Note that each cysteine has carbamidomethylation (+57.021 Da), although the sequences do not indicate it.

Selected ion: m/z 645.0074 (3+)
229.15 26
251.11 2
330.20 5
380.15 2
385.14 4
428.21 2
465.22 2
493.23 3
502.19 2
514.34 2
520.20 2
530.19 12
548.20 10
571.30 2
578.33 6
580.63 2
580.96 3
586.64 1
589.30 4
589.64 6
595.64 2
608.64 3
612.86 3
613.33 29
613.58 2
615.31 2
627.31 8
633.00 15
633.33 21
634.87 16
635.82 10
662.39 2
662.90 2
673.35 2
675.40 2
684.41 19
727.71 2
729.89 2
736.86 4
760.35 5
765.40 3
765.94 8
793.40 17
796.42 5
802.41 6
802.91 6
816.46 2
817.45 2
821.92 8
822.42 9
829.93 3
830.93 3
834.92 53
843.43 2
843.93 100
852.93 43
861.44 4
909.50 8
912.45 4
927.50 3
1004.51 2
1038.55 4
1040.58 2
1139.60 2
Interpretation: EGDTYVIPHVHELLTPL 90%
Mods: none; Formula: C89H137N21O27; Theoretical neutral mass: 1931.9993 Da; Error: +0.6 ppm; Species: Staphylococcus aureus; Cleavage: one end was not made by the enzyme
Assigned peaks: 843.93 b(15)-H2O^2, 852.93 b(15)^2, 229.15 y(2), 684.41 y(12)^2, 793.40 b(14)-H2O^2, 634.87 y(11)^2, 548.20 b(5)-H2O, 765.94 y(13)^2, 802.91 b(14)^2 iso1, 578.33 y(10)^2, 802.41 b(14)^2, 760.35 b(7)-H2O, 330.20 y(3), 385.14 b(4)-H2O, 736.86 b(13)-H2O^2, 816.46 y(14)^2, 675.40 y(12)-H2O^2

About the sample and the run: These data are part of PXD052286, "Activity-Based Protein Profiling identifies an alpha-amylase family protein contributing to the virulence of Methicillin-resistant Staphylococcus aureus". The biological material was derived from Staphylococcus aureus. Sample conditions: strain: USA300 JE2; material: cells; medium: tryptic soy agar with 100 mM MgCl2; time: 24 h growth; extract: streptavidin enrichment of probe-labelled proteins. Enzyme: trypsin. The fragmentation method was CID, and the measurements were made on LTQ Orbitrap.